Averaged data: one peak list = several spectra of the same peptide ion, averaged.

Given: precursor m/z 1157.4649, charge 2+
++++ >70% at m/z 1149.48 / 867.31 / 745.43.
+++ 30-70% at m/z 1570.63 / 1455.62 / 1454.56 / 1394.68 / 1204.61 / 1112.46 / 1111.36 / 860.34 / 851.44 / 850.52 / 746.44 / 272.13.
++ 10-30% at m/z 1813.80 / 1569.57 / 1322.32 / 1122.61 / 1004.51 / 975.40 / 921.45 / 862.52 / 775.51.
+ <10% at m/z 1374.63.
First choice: RDDDSYDEDVEDDEGVGEVR, probable
Bond coverage: 6 of 19
Source protein: Cell division protein ZipA (zipA, P77173)
Residues the ladder does not order: R1-D2, D3-D7, E8-D9, V10-E11, E14-R20
Ions assigned: 745.43 = y7; 860.34 = y8; 975.40 = y9; 272.13 = b2; 867.31 = b7; 1111.36 = b9; 1454.56 = b12; 1569.57 = b13; 1322.32 = b11-NH3; 746.44 = y7 M+1; 1112.46 = b9 M+1

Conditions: Material from Escherichia coli was analysed. Fragmentation: HCD. The fragment scans are low resolution (about ±0.5 m/z).